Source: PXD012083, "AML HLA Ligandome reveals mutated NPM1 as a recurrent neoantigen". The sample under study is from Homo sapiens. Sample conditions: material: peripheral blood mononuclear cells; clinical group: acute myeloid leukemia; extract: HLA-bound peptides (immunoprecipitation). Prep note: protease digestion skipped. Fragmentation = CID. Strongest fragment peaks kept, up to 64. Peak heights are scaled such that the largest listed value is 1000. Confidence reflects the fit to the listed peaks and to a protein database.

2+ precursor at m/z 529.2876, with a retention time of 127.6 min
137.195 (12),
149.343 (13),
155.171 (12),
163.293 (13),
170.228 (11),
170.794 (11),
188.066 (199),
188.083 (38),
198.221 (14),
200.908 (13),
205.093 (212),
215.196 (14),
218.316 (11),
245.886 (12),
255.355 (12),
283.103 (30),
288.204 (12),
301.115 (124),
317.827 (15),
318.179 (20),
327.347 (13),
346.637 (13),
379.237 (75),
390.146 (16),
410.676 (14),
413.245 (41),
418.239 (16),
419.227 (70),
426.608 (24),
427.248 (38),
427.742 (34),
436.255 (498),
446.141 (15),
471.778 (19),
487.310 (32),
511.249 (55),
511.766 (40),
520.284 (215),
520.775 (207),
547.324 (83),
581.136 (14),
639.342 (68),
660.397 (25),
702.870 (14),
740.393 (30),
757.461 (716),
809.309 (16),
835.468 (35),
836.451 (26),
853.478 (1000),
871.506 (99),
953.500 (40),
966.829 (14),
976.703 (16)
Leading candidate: DANPLKTLW [99%]
Modifications: none; Calculated monoisotopic mass: 1056.5604 Da; Matched intensity: 83%; Source protein: Transforming growth factor beta activator LRRC33 (NRROS, Q86YC3); Location: 65-73; Residues the ladder does not order: none
Peak annotations: 205.093 y1, 283.103 b3-18, 301.115 b3, 318.179 y2, 379.237 y6^2, 418.239 b8-18^2, 419.227 y3, 427.248 b8^2, 427.742 y7-17^2, 436.255 y7^2, 471.778 y8^2, 511.249 b5, 520.284 parent-18^2, 520.775 parent-17^2, 547.324 y4, 639.342 b6, 660.397 y5, 740.393 b7, 757.461 y6, 835.468 b8-18, 836.451 b8-17, 853.478 b8, 871.506 y7